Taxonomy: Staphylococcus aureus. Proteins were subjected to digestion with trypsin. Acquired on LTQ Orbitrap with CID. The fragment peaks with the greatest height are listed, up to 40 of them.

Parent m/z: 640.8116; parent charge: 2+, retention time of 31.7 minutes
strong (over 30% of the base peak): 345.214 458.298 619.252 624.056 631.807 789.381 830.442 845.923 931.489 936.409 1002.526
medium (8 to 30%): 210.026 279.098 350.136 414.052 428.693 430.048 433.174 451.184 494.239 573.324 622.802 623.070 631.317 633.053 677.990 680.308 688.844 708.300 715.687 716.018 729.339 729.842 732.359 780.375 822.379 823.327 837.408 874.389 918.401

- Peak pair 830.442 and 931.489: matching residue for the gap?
  The peaks are 101.047 apart, matching threonine (T) with residue mass 101.048.

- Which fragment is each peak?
  345.214 [y3 +PTK], 458.298 [y4 +L], 573.324 [y5 +D], 830.442 [y7 +WA], 931.489 [y8 +T], 1002.526 [y9 +A], 279.098 [b2 +YD], 350.136 [b3 +A], 451.184 [b4 +T], 708.300 [b6 +WA], 823.327 [b7 +D], 936.409 [b8 +L], 433.174 [b4-H2O], 619.252 [b5-H2O], 918.401 [b8-H2O], 680.308 [a6], 631.807 [precursor-H2O(2+)]

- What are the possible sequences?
  YDATWADLPTK
Confidence: 0.99

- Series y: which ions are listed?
  y3, y4, y5, y7, y8 and y9.